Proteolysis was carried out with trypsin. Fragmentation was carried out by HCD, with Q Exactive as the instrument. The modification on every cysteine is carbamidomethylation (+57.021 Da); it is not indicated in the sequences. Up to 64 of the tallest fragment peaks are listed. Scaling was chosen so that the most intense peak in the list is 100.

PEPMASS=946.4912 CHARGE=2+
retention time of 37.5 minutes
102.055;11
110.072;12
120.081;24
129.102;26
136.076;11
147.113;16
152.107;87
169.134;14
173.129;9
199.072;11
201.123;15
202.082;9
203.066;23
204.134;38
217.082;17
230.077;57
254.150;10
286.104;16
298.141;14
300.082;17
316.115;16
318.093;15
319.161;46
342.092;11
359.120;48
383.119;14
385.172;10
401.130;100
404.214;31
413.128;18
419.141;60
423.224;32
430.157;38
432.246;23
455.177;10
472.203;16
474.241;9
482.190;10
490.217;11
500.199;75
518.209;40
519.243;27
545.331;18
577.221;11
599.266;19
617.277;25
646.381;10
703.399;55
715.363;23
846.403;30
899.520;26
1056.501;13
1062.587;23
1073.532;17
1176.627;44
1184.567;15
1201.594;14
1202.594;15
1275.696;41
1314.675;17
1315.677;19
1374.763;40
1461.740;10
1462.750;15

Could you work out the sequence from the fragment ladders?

Since the precursor at m/z 946.4912 has charge 2+, its neutral mass is 1890.968 Da.

We read the y series from the C-terminus, starting from water plus a proton (19.018):
y1 147.113: +128.095 = K
y2 204.134: +57.021 = G
y3 319.161: +115.027 = D
y4 432.246: +113.085 = L/I
y5 545.331: +113.085 = L/I
y6 646.381: +101.050 = T
y7 703.399: +57.018 = G
y(n) 899.520: +196.121 = possibly P + V
y(n) 1062.587: +163.067 = Y
y(n) 1176.627: +114.040 = N
y(n) 1275.696: +99.069 = V
y(n) 1374.763: +99.067 = V
Step from the final y ion to the whole peptide (MH+): 517.21 = an unassigned stretch

b fragments, read from the N-terminus, starting with one proton (1.007):
b2 203.066: +202.059 = possibly A + M, or D + S
b3 318.093: +115.027 = D
b4 419.141: +101.048 = T
b5 518.209: +99.068 = V
b6 617.277: +99.068 = V

Sequence with mass gaps: <202.059>DTVVVNY<196.121>GTLLDGK. Each L may be isoleucine.

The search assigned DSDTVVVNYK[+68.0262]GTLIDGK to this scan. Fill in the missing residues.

- DS: calculated 202.059, observed 202.059
- K[+68.0262]: calculated 196.121, observed 196.121
Whole peptide: calculated 1890.957 Da, measured 1890.968.

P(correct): 0.90
Annotated peaks: 129.102 y1-H2O+ | 136.076 immonium Y | 147.113 y1+ | 173.129 internal TV-CO | 199.072 internal DT-H2O | 201.123 internal TV | 203.066 b2+ | 204.134 y2+ | 217.082 internal DT | 254.150 internal K[+68.0262]G | 300.082 b3-H2O+ | 318.093 b3+ | 319.161 y3+ | 401.130 b4-H2O+ | 419.141 b4+ | 432.246 y4+ | 490.217 a5+ | 500.199 b5-H2O+ | 518.209 b5+ | 545.331 y5+ | 599.266 b6-H2O+ | 617.277 b6+ | 646.381 y6+ | 703.399 y7+ | 899.520 y8+ | 1062.587 y9+ | 1176.627 y10+ | 1275.696 y11+ | 1374.763 y12+